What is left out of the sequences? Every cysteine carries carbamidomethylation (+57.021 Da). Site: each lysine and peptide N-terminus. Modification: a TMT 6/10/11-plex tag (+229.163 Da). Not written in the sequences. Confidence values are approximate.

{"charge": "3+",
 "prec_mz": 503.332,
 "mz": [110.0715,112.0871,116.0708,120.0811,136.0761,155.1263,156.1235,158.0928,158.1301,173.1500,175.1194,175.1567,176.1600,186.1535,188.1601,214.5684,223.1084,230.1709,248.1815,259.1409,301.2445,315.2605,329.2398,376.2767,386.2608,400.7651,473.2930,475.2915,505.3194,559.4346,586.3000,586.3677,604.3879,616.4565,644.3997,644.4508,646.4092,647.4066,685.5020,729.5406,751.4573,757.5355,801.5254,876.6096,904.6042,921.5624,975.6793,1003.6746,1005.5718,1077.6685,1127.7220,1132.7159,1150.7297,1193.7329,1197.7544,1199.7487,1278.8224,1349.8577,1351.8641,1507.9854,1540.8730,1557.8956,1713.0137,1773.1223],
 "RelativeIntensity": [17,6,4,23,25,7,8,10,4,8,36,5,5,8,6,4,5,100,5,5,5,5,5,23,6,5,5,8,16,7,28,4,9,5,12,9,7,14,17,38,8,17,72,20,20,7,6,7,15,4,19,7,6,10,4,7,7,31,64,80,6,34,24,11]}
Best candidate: KGLFVEK
Confidence in the match: confident
Calculated monoisotopic mass: 1506.9742 Da | Backbone bonds with an ion: 6 of 6 | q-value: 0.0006 | Protein: Ubiquitin carboxyl-terminal hydrolase 24 (USP24, Q9UPU5) | Position in protein: 2105-2111
Ion assignments: 120.08 [immonium F] | 230.17 [cleaved tag] | 376.28 [y1] | 505.32 [y2] | 559.43 [a1] | 604.39 [y3] | 616.46 [a2] | 644.45 [b2] | 729.54 [a3] | 751.46 [y4] | 757.54 [b3] | 876.61 [a4] | 904.60 [b4] | 921.56 [y6] | 975.68 [a5] | 1003.67 [b5] | 1132.72 [b6] | 1507.99 [precursor]

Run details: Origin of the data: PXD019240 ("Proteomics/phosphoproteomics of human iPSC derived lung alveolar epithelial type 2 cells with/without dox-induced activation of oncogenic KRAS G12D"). Organism: Homo sapiens. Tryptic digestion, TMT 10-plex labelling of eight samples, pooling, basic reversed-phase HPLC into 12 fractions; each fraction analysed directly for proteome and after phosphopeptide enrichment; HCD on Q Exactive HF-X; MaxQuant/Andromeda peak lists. Recorded for this sample: strain: iPSC line with NKX2-1 GFP and SFTPC tdTomato reporters; material: iPSC-derived alveolar epithelial type 2 cells; genotype: doxycycline-inducible KRAS G12D in AAVS1; extract: whole proteome; tmt mix: doxycycline vs vehicle. The enzyme used for digestion was trypsin. Data acquired on Q Exactive HF-X. These are deconvoluted peaks, so an ion of higher charge, the precursor included, can appear at its 1+ m/z.